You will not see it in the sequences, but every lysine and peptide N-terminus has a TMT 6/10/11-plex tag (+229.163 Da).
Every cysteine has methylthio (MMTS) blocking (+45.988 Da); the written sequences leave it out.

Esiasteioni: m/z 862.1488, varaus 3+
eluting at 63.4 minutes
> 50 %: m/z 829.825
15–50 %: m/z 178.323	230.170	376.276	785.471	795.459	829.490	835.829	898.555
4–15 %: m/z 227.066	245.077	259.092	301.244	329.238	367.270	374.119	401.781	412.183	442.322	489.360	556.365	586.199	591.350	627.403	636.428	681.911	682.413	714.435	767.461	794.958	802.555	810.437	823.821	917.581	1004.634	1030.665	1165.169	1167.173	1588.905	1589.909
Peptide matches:
* VLNASAIPEGQFIDS(+79.97)KK (prob. 99%)
Chemical formula: C105[13C]12H194N24[15N]3O35P | Calculated mass: 2583.4282 Da | Mass error: -1.4 ppm | Intensity explained: 55% | Backbone bonds with an ion: 9 of 16 | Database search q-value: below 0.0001
Ion assignments:
376.276 y1
367.270 y2^2+
329.238 b1
442.322 b2
556.365 b3
627.403 b4
714.435 b5
785.471 b6
898.555 b7
802.555 y3-H3PO4
401.781 y3-H3PO4^2+
917.581 y4-H3PO4
1030.665 y5-H3PO4
681.911 y8-H3PO4^2+
1588.905 y10-H3PO4
794.958 y10-H3PO4^2+
767.461 b6-H2O
301.244 a1
829.490 p-H3PO4^3+
412.183 internal PEGQ
230.170 whole tag
682.413 y8-H3PO4^2+ M+1
795.459 y10-H3PO4^2+ M+1
1589.909 y10-H3PO4 M+1

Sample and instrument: Organism of origin: Mus musculus. Sample conditions: strain: C57BL/6J; material: quadriceps muscle; extract: TiO2 phosphopeptide enrichment (acetyl-lysine flow-through); sex: male; mixed groups: young, aged, aged + Corylin, pooled reference. The protease used was trypsin. The data come from Orbitrap Fusion Lumos.